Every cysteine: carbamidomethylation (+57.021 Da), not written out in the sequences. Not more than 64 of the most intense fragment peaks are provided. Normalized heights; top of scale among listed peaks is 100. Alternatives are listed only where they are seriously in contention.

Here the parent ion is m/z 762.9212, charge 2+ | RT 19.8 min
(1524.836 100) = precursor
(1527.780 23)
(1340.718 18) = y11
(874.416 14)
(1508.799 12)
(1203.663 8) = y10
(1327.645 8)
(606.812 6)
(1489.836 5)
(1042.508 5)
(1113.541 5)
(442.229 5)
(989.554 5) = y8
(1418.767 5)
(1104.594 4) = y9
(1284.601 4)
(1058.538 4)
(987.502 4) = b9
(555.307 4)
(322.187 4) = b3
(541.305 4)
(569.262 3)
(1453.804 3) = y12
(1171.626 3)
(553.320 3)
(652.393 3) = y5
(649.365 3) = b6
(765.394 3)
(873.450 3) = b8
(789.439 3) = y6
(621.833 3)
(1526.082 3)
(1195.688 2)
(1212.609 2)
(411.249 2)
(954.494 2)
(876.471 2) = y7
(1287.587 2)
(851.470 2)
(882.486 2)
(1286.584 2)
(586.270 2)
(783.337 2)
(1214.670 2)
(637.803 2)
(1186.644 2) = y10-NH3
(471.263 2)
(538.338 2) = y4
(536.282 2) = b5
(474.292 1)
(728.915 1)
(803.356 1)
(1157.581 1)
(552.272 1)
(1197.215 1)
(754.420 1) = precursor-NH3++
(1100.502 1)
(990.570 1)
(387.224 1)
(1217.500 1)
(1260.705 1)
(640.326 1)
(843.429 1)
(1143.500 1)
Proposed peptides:
1) ALHVDLSHNLIHR	secure
Modified residues: none
Chemical formula: C67H109N23O18
Error: -2.8 ppm
Intensity explained: 50%
Protein match: Tsukushi (TSKU, Q8WUA8)
Protein positions: 159-171
Organism: Homo sapiens

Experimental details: Organism(s): Homo sapiens. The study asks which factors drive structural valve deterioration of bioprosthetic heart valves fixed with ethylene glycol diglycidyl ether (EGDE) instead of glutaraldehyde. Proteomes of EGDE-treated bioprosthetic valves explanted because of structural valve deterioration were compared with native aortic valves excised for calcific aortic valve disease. Digestion: trypsin. Spectrometer: maXis.